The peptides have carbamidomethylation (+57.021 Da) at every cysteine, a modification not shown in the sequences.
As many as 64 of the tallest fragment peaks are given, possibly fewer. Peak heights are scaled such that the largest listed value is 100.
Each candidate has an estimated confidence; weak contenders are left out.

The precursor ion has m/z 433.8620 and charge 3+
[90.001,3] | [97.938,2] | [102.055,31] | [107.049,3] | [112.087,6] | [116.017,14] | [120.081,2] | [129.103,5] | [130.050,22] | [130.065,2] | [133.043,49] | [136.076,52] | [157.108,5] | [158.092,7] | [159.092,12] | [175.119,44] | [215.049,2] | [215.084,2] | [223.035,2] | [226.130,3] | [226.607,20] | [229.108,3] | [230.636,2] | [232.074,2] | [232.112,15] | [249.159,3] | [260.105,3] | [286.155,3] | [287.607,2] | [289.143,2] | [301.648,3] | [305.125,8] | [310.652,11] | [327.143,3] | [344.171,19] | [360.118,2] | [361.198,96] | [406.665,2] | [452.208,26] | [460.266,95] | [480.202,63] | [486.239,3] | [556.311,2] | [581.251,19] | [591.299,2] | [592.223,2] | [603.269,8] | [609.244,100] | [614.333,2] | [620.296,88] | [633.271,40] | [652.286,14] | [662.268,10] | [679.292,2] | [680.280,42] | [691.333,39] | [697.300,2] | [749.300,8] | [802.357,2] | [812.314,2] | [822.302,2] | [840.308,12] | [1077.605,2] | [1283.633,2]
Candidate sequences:
- RCYEACVWR (0.99)
Modified residues: only the fixed ones; Formula: C55H82N18O15S2; Theoretical neutral mass: 1298.5648 Da; Precursor error: -0.5 ppm; Cleavages seen: 6 of 8; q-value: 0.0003; Source protein: Uncharacterized protein (NEMVEDRAFT_v1g248768, A7T626); Location: 96-104; Neutral mass: 1298.564 Da; Residues the ladder does not order: R1-Y3
Fragment matches:
  102.055 immonium E
  112.087 immonium R-NH3
  133.043 immonium C(cam)
  136.076 immonium Y
  157.108 y1-H2O+
  158.092 y1-NH3+
  159.092 immonium W
  175.119 y1+
  230.636 y3++
  232.074 internal AC
  232.112 internal CV-CO
  260.105 internal CV
  286.155 internal VW
  289.143 a2+
  305.125 b4++
  310.652 y4++
  344.171 y2-NH3+
  361.198 y2+
  452.208 a3+
  460.266 y3+
  480.202 b3+
  581.251 a4+
  592.223 b4-NH3+
  603.269 y4-NH3+
  609.244 b4+
  620.296 y4+
  652.286 a5+
  662.268 b5-H2O+
  680.280 b5+
  691.333 y5+
  812.314 a6+
  822.302 b6-H2O+
  840.308 b6+

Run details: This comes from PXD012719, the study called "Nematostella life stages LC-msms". Material from Nematostella vectensis was analysed. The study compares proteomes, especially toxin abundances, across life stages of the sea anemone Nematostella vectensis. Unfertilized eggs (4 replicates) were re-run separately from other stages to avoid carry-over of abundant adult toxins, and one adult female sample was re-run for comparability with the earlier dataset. The protein sample was treated with trypsin for digestion. MS instrument: Q Exactive. Fragment m/z values are singly charged equivalents where a charge could be assigned, and as recorded otherwise.